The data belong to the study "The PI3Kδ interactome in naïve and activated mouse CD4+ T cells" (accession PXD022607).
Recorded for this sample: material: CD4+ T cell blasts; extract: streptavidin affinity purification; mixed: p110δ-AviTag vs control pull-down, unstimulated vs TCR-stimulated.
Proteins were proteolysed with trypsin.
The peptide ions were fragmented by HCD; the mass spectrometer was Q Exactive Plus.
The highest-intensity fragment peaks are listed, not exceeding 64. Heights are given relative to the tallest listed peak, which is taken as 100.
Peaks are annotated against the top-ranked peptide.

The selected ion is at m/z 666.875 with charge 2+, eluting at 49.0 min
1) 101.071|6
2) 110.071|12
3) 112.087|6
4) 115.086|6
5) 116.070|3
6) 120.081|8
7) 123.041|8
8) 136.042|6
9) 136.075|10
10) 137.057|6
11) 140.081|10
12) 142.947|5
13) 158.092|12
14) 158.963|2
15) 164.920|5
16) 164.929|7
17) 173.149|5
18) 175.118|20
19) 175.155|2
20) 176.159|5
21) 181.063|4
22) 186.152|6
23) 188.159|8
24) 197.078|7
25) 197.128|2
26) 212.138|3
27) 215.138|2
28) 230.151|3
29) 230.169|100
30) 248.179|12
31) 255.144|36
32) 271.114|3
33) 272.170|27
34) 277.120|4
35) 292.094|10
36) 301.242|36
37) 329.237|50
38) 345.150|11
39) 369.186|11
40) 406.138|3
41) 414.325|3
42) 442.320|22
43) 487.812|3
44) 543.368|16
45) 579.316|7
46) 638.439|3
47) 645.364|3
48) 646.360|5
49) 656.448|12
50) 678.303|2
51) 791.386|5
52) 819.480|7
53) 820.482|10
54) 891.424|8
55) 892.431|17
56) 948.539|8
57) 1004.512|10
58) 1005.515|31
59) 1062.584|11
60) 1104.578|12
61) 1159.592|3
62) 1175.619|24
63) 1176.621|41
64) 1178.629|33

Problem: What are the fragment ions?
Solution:
175.118,y1 +R
272.170,y2 +P
891.424,y7
1004.512,y8 +I
329.237,b1 +(+229.16)-V
442.320,b2 +I
543.368,b3 +T
656.448,b4 +I
819.480,b5 +M(+31.99)
158.092,y1-NH3
255.144,y2-NH3
369.186,y3-NH3
638.439,b4-H2O
301.242,a1
414.325,a2
406.138,internal M(+31.99)QN
101.071,imm(Q)
112.087,imm(R-NH3)
230.169,whole tag

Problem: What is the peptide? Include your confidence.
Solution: (+229.16)-VITIM(+31.99)QNPR
Certainty: 0.90
Runners-up: none

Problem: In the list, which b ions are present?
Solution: b1, b2, b3, b4 and b5.

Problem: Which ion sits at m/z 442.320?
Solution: Ion: b2. m/z: 442.320. Corresponds to the first 2 residues (VI), charge 1+.